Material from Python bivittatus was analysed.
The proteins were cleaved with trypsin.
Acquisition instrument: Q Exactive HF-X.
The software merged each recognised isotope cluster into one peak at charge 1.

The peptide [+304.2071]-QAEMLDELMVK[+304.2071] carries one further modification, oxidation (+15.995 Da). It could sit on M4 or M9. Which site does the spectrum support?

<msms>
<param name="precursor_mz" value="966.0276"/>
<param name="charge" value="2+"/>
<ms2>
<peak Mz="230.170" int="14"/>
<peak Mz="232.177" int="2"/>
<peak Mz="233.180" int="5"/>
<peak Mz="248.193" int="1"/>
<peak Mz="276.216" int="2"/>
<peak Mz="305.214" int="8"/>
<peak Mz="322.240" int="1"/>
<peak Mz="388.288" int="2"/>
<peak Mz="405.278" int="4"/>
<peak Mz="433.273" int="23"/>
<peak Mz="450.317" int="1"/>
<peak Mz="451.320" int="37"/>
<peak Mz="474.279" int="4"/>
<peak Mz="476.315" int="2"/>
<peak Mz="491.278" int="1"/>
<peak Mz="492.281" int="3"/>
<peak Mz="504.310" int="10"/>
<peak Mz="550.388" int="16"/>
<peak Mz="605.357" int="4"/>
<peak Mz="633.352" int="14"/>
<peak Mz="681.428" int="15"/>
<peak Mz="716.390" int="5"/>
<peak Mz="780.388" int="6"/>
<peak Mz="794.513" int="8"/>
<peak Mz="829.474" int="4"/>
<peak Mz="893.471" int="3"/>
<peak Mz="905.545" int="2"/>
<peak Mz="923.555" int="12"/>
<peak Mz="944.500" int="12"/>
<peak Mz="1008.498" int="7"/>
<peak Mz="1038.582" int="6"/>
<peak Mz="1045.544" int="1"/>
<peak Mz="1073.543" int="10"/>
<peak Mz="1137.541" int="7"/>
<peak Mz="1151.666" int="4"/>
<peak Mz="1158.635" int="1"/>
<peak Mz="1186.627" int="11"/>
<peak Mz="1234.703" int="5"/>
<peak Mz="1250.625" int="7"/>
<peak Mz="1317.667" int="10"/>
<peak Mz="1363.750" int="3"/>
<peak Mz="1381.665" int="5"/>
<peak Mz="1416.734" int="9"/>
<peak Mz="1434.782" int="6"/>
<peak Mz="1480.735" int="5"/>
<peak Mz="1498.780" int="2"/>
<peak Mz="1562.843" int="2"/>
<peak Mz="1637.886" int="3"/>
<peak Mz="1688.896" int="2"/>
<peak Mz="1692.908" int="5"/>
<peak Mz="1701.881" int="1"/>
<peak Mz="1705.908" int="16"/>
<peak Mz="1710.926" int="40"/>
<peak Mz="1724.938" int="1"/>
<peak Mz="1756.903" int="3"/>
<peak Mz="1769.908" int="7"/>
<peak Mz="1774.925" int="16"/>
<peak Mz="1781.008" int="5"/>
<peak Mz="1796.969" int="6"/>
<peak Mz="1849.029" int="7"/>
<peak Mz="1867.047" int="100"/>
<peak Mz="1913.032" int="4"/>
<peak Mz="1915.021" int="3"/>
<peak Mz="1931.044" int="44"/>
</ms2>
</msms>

Placement on M4 fits y3 at 681.428, y4 at 794.513 and y5 at 923.555; placement on M9 does not. The residue carrying it is M4: [+304.2071]-QAEM[+15.9949]LDELMVK[+304.2071].

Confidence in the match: almost certain, 99%
Peak identities:
y1 451.320
y2 550.388
y3 681.428
y4 794.513
y5 923.555
y6 1038.582
y7 1151.666
y10 1498.780
b1 433.273
b2 504.310
b3 633.352
b4 780.388
b5 893.471
b6 1008.498
b7 1137.541
b8 1250.625
b9 1381.665
b10 1480.735
y5-18 905.545
y8-64 1234.703
y9-64 1363.750
y10-64 1434.782
b4-64 716.390
b5-64 829.474
b6-64 944.500
b7-64 1073.543
b8-64 1186.627
b9-64 1317.667
b10-64 1416.734
a1 405.278
a2 476.315
a3 605.357
precursor 1931.044
cleaved tag 305.214